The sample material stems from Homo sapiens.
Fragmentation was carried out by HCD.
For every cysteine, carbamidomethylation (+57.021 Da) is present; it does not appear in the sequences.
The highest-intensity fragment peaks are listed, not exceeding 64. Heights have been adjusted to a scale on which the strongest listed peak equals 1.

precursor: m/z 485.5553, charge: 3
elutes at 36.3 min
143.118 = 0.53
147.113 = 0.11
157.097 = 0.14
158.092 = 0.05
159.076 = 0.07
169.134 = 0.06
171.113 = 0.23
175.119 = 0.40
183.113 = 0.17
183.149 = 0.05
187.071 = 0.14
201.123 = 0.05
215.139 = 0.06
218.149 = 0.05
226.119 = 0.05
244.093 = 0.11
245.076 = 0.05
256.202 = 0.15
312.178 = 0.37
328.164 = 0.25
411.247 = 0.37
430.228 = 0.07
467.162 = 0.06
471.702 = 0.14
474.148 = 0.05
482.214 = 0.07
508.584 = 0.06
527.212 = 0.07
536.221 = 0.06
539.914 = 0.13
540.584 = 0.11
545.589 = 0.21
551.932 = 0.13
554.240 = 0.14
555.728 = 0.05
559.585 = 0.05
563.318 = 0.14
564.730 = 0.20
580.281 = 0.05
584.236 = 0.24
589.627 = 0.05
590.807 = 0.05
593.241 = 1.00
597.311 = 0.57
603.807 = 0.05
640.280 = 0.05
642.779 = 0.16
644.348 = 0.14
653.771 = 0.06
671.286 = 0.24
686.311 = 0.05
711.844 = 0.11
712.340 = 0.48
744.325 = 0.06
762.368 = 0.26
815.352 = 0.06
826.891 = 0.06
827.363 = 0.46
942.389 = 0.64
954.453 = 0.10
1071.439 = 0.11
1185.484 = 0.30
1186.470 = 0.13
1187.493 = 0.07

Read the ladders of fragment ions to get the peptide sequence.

The precursor's neutral mass is 1453.644 Da, given m/z 485.5553 and charge 3+.

Stepping through the y ions from the C-terminus, beginning from water plus a proton (19.018):
y1 175.119: +156.101 = R
y2 312.178: +137.059 = H
y3 411.247: +99.069 = V
y? 597.311: +186.064 = possibly W, or A + D, or E + G
y? 712.340: +115.029 = D
y? 827.363: +115.023 = D
y? 942.389: +115.026 = D
y? 1071.439: +129.050 = E
y? 1185.484: +114.045 = a gap consistent with N, or G + G
End of the y ladder to MH+: 269.17 = possibly L/I + R

What the steps support is {269.17}{114.045}EDDD{186.064}VHR; they leave the rest open.

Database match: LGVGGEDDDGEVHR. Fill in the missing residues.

LGV weighs 269.174, for the gap of 269.17.
GG weighs 114.043, for the gap of 114.045.
GE weighs 186.064, for the gap of 186.064.
Whole peptide: calculated 1453.643 Da, measured 1453.644.

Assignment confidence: firm
Labelled peaks: 175.12 = y1, 312.18 = y2, 411.25 = y3, 597.31 = y5, 712.34 = y6, 827.36 = y7, 942.39 = y8, 471.70 = y8(2+), 1071.44 = y9, 536.22 = y9(2+), 564.73 = y10(2+), 1185.48 = y11, 593.24 = y11(2+), 642.78 = y12(2+), 671.29 = y13(2+), 171.11 = b2, 158.09 = y1-NH3, 580.28 = y5-NH3, 527.21 = y9-H2O(2+), 555.73 = y10-H2O(2+), 584.24 = y11-H2O(2+), 143.12 = a2, 157.10 = internal-GV, 159.08 = internal-GE-CO, 187.07 = internal-GE, 244.09 = internal-GGE, 245.08 = internal-ED